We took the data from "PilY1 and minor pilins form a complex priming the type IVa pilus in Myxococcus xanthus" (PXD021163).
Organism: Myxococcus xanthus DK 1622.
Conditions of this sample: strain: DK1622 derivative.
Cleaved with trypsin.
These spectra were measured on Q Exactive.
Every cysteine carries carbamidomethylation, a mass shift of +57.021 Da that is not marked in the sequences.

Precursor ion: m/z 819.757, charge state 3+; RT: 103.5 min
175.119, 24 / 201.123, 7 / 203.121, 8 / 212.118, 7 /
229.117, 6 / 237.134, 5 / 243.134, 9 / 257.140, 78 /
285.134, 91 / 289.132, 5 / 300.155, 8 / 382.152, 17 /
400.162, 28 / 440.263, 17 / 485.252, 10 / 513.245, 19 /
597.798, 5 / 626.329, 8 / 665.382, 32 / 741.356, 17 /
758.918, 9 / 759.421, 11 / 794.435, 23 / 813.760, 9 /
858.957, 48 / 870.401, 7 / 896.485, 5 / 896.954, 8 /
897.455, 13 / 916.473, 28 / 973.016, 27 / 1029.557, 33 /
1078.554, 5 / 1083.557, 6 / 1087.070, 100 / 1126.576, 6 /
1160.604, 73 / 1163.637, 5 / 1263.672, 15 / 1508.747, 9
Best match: HFDILDEAPRPVSSLDVLFMR
Assignment confidence: 99%
Runners-up: none
Formula: C111H173N29O32S
Intensity explained: 92%
Bonds covered: 11 of 20
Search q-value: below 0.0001
Organism: Myxococcus xanthus
Observed mass: 2456.249 Da
Order not shown by the fragments: P9-R10, P11-D16, V17-M20
What each peak is: 175.119 = y1; 665.382 = y5; 1263.672 = y11; 758.918 = y13++; 794.435 = y14++; 858.957 = y15++; 916.473 = y16++; 973.016 = y17++; 1029.557 = y18++; 1087.070 = y19++; 1160.604 = y20++; 285.134 = b2; 400.162 = b3; 513.245 = b4; 626.329 = b5; 741.356 = b6; 870.401 = b7; 597.798 = b10++; 896.954 = b16++; 289.132 = y2-NH3; 1078.554 = y19-NH3++; 382.152 = b3-H2O; 257.140 = a2; 485.252 = a4; 813.760 = p-H2O+++; 201.123 = internal SL; 229.117 = internal DI; 440.263 = internal RPVS; 759.421 = y13++ 13C; 897.455 = b16++ 13C